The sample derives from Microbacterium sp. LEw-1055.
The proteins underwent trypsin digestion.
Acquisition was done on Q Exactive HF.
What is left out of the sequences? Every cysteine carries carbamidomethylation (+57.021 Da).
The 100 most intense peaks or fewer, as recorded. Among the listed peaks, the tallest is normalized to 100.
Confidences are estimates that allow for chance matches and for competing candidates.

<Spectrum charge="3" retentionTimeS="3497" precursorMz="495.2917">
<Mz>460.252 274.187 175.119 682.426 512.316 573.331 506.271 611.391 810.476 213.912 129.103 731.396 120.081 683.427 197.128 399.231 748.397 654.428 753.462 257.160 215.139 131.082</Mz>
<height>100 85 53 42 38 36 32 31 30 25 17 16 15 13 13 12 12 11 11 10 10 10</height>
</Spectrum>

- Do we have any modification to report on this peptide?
  Negative.

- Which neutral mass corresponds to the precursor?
  Neutral mass = 3 × (m/z − 1.00728) = 1482.853 Da.

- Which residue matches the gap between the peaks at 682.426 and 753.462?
  They sit 71.036 apart, and that matches alanine (A) (residue mass 71.037).

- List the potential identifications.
  IREIVAAGTLGEVR - 99%

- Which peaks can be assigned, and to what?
  y1 (175.119), y2 (274.187), y4 (460.252), y5 (573.331), y7 (731.396), b3 (399.231), b4 (512.316), b5 (611.391), b6 (682.426), b7 (753.462), b8 (810.476), y2-NH3 (257.160), a6 (654.428), int. TL-H2O (197.128), int. TL (215.139), b6 M+1 (683.427)

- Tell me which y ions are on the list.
  y1, y2, y4, y5 and y7.